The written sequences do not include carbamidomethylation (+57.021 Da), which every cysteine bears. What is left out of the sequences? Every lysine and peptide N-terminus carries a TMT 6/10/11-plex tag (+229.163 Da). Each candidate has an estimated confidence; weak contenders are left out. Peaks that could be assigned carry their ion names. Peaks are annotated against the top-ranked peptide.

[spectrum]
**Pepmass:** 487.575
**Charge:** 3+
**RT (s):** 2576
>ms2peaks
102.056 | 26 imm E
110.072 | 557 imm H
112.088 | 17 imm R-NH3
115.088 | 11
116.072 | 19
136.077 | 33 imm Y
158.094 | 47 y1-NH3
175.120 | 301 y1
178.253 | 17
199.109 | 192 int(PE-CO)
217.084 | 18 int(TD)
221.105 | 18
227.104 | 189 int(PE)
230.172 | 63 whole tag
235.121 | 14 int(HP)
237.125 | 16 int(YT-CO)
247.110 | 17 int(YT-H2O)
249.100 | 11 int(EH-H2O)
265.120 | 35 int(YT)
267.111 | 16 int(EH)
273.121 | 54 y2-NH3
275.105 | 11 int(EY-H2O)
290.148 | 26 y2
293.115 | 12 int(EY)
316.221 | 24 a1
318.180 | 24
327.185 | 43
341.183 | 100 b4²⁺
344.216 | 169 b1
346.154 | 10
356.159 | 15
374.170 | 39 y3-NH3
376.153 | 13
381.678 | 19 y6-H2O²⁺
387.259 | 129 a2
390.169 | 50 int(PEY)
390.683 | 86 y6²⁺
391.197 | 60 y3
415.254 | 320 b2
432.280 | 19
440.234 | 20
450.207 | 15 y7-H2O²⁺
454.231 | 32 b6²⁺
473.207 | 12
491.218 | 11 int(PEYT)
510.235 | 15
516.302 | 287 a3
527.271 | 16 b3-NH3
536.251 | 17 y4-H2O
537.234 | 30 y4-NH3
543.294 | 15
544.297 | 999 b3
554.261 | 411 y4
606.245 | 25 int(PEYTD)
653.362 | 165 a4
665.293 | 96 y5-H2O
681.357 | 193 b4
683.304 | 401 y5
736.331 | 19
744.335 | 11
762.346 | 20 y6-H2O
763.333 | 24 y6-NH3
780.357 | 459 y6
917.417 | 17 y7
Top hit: NAEHPEYTDR (99%)
Elemental formula: C59[13C]4H94N17[15N]O22
Monoisotopic mass: 1459.6895 Da
Backbone bonds with an ion: 9 of 9
Protein match: Lysine--tRNA ligase (lysS, B8FZE8)
Residues: 385-394
Species: Desulfitobacterium hafniense
Order not shown by the fragments: none

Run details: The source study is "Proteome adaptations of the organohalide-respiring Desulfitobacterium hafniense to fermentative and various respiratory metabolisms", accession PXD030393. Organism of origin: Desulfitobacterium hafniense DCB-2. Sample details: strain: DCB-2; material: cells; extract: OFF-Gel peptide fraction; fraction: 01. The protein sample was treated with trypsin for digestion. Acquisition details: instrument Orbitrap Fusion Lumos, fragmentation HCD.